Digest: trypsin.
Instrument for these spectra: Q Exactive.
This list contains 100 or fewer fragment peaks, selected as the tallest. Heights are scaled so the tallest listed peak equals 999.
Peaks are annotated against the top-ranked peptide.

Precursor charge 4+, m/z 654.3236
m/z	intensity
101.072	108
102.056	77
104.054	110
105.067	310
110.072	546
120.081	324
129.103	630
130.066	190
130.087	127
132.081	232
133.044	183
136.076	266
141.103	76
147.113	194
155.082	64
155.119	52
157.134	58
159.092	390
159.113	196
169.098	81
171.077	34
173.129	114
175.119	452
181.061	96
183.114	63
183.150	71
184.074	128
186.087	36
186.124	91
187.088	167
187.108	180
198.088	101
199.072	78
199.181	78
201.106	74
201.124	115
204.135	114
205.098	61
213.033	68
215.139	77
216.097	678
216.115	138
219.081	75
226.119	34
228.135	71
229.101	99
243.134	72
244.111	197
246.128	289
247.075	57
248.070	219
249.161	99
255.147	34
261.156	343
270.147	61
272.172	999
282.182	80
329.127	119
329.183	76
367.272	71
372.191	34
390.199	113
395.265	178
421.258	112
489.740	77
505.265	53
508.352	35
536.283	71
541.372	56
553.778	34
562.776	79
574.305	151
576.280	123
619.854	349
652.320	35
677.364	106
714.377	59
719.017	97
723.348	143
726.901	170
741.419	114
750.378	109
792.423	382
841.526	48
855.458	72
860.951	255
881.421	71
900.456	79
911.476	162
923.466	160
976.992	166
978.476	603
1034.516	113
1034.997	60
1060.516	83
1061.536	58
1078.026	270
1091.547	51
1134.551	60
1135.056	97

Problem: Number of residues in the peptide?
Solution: 22 amino acid residues.

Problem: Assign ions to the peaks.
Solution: 110.072 (imm(H)), 175.119 (y1), 792.423 (y13++), 619.854 (y10++), 1078.026 (y18++), 860.951 (y14++), 159.113 (a2), 133.044 (imm(C(cam))), 187.108 (b2), 726.901 (y12++), 976.992 (y16++), 911.476 (y15++), 574.305 (y14+++), 329.127 (b3-H2O), 741.419 (y6), 1034.516 (y17++), 104.054 (imm(M)), 677.364 (y11++), 1135.056 (y19++ isotope), 719.017 (y18+++), 169.098 (b2-H2O), 102.056 (imm(E)), 855.458 (y7), 1134.551 (y19++)

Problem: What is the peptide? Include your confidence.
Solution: VSC[Carbamidomethyl]LSDMTHMVDLNRNPLLNER [fairly high]

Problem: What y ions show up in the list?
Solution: y1, y6, y7, y10, y11, y12, y13, y14, y15, y16, y17, y18 and y19.

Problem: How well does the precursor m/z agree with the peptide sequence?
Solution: The theoretical value, m/z 654.3188, yields a relative error of +7.3 ppm.

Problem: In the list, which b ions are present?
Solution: b2.